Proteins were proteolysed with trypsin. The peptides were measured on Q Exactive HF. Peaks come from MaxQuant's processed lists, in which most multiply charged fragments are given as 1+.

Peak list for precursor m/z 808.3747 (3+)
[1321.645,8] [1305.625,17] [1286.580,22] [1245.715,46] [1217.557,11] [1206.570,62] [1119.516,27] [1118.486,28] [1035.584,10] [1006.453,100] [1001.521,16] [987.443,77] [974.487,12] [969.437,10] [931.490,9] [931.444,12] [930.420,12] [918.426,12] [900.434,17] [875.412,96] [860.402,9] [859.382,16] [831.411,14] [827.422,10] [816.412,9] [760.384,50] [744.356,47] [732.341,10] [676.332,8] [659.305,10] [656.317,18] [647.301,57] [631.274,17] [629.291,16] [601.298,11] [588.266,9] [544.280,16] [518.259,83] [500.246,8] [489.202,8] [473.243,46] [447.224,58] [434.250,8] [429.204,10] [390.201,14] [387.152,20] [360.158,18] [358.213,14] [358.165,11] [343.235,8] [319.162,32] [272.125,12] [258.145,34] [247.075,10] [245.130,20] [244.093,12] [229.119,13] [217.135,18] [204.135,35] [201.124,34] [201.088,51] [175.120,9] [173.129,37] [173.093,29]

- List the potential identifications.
  #1 AEADPFLDAGMVSLMDLEAGADGK (confidence 0.99)

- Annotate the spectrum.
  204.135 -> y2 | 319.162 -> y3 | 390.201 -> y4 | 447.224 -> y5 | 518.259 -> y6 | 647.301 -> y7 | 760.384 -> y8 | 875.412 -> y9 | 1006.453 -> y10 | 1206.570 -> y12 | 201.088 -> b2 | 272.125 -> b3 | 387.152 -> b4 | 631.274 -> b6 | 744.356 -> b7 | 859.382 -> b8 | 930.420 -> b9 | 987.443 -> b10 | 1118.486 -> b11 | 1217.557 -> b12 | 500.246 -> y6-H2O | 629.291 -> y7-H2O | 969.437 -> b10-H2O | 1286.580 -> b13-H2O | 173.093 -> a2 | 173.129 -> internal-SL-CO | 201.124 -> internal-SL | 217.135 -> internal-PF-CO | 229.119 -> internal-LD | 244.093 -> internal-DAG | 245.130 -> internal-PF | 247.075 -> internal-MD | 358.165 -> internal-DLE | 358.213 -> internal-PFL | 360.158 -> internal-DPF | 473.243 -> internal-DPFL | 489.202 -> internal-MDLE | 544.280 -> internal-PFLDA | 601.298 -> internal-PFLDAG

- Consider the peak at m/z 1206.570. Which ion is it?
  Peak at m/z 1206.570, assigned y12: the last 12 residues (SLMDLEAGADGK), charge 1+.

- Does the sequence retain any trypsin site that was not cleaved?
  None were missed.

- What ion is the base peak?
  m/z 1006.453 corresponds to y10, i.e. the last 10 residues (MDLEAGADGK), charge 1+.